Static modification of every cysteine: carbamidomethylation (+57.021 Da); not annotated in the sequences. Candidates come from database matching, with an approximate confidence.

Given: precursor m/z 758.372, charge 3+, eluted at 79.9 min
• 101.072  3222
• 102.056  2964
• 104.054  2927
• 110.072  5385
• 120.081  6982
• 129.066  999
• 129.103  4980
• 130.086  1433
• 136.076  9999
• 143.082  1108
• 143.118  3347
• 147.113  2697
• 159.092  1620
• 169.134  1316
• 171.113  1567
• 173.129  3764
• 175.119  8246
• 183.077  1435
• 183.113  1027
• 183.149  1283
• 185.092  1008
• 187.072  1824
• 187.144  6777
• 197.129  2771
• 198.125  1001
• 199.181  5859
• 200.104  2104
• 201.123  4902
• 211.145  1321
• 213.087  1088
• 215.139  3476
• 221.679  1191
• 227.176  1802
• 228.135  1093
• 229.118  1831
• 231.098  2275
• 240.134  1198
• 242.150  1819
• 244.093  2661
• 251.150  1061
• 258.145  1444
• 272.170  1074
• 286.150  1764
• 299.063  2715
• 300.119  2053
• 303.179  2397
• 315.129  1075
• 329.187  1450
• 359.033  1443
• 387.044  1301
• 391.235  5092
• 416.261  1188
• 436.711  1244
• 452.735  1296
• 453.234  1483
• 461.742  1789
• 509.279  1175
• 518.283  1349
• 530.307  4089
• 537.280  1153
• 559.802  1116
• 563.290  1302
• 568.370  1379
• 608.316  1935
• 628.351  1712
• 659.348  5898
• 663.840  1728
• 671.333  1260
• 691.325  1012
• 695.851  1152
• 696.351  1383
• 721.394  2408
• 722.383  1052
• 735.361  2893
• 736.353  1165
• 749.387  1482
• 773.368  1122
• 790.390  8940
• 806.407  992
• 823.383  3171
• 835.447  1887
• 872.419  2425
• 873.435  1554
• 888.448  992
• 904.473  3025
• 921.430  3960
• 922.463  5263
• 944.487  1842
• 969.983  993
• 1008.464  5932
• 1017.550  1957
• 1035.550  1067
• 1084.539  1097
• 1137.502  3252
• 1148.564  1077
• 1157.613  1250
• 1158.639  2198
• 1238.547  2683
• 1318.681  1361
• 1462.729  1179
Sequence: TLQGHALNSLTESMMENLQR - 0.99
PTMs: none
Molecular formula: C93H157N29O33S2
Calculated mass: 2272.0940 Da
Intensity explained: 52%
Protein: Cytochrome P450 7A1 (CYP7A1, P22680)
Location: 132-151
Marked peaks:
- y1, 175.119
- y2, 303.179
- y3, 416.261
- y4, 530.307
- y5, 659.348
- y6, 790.390
- y7, 921.430
- y8, 1008.464
- y9, 1137.502
- y10, 1238.547
- b2, 215.139
- b5, 537.280
- b6, 608.316
- b7, 721.394
- b8, 835.447
- b9, 922.463
- b9^2, 461.742
- b10, 1035.550
- b10^2, 518.283
- b16^2, 872.419
- y2-NH3, 286.150
- y6-NH3, 773.368
- b2-H2O, 197.129
- b9-H2O, 904.473
- b9-H2O^2, 452.735
- b9-NH3^2, 453.234
- b10-H2O, 1017.550
- b10-H2O^2, 509.279
- b11-H2O^2, 559.802
- a2, 187.144
- SL-CO internal, 173.129
- SL-H2O internal, 183.113
- SL internal, 201.123
- TE-H2O internal, 213.087
- LN internal, 228.135
- TE internal, 231.098
- LQ internal, 242.150
- EN internal, 244.093
- immonium Q, 101.072
- immonium E, 102.056
- immonium M, 104.054
- immonium H, 110.072

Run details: In terms of species, the sample is from Homo sapiens. Sample conditions: material: liver tissue; method: LC-MS/MS, Q Exactive HF. Peptides were produced with trypsin as the protease. Fragmentation | HCD.